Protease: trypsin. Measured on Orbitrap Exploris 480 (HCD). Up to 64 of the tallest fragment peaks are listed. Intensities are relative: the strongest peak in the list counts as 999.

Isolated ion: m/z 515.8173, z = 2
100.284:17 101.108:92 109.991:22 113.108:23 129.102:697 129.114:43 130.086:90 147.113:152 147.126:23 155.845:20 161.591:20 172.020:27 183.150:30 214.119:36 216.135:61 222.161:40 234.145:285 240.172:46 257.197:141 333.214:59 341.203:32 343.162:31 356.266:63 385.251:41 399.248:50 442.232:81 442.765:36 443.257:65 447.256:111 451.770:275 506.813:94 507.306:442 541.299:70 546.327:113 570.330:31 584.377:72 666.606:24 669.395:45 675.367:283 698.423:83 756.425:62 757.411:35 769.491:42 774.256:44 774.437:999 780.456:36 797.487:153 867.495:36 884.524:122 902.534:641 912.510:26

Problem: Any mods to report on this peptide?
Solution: Nope.

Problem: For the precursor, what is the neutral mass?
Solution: Computed: 1029.620 Da. Method: (m/z − 1.00728) × 2.

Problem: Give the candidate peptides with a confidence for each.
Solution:
  KKVEVNVSK (0.99)

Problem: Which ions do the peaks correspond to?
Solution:
- 774.437: y(7)
- 129.102: y(1)-H2O
- 902.534: y(8)
- 507.306: precursor-NH3^2
- 234.145: y(2)
- 675.367: y(6)
- 451.770: y(8)^2
- 797.487: b(7)
- 147.113: y(1)
- 257.197: b(2)
- 884.524: b(8)
- 546.327: y(5)
- 447.256: y(4)
- 506.813: precursor-H2O^2
- 101.108: a(1)
- 130.086: y(1)-NH3
- 698.423: b(6)
- 442.232: int VEVN
- 584.377: b(5)
- 443.257: y(8)-NH3^2
- 356.266: b(3)
- 756.425: y(7)-H2O
- 216.135: y(2)-H2O
- 333.214: y(3)
- 399.248: b(7)^2
- 240.172: b(2)-NH3
- 769.491: a(7)
- 780.456: b(7)-NH3
- 442.765: b(8)^2
- 867.495: b(8)-NH3
- 214.119: int VN
- 757.411: y(7)-NH3
- 341.203: b(6)-NH3^2
- 343.162: int EVN

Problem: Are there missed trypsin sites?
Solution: 2 (after K1 and K2).

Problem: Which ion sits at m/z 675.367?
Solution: The peak at m/z 675.367 is y(6): the last 6 residues (EVNVSK), charge 1+.

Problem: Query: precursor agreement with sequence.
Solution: The calculated m/z equals 515.8164; accordingly, the error equals +1.7 ppm.

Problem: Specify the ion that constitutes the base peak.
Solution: The ion at m/z 774.437 is y(7), corresponding to the last 7 residues (VEVNVSK), charge 1+.